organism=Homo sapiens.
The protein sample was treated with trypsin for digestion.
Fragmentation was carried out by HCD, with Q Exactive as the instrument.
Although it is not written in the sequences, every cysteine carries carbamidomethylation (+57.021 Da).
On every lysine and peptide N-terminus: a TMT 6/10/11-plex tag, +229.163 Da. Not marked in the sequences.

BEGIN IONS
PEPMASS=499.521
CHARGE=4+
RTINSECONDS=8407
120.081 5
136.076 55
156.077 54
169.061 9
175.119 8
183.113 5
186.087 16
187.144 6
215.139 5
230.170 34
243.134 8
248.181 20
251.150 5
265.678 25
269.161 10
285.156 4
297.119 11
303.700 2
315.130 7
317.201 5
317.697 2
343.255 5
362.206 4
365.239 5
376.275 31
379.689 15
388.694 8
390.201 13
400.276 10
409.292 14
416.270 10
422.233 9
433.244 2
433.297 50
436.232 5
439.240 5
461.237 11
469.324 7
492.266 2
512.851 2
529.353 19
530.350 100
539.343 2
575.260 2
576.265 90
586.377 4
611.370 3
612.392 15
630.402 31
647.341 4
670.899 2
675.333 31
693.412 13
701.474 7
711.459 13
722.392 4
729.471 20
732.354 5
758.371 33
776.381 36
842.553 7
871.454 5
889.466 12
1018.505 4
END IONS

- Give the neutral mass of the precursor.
  Subtract 1.00728 from the m/z and multiply the result by 4: 1994.055 Da.

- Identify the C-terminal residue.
  The residue is lysine (K).

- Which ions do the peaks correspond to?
  y1 at 376.275 | y2 at 433.297 | y3 at 530.350 | y3 2+ at 265.678 | y4 at 693.412 | b1 at 390.201 | b2 at 461.237 | b3 at 576.265 | b4 at 675.333 | b5 at 776.381 | b6 at 889.466 | b7 at 1018.505 | y2-NH3 at 416.270 | b5-H2O at 758.371 | b6-H2O at 871.454 | a1 at 362.206 | a2 at 433.244 | a4 at 647.341 | internal-GQ at 186.087 | internal-TL-CO at 187.144 | internal-TL at 215.139 | internal-LE at 243.134 | internal-GQV at 285.156 | internal-EGQ-H2O at 297.119 | internal-EGQ at 315.130 | imm Y at 136.076 | intact tag at 230.170

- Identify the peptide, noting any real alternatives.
  CADVTLEGQVYPGK
Assignment confidence: confident, 99%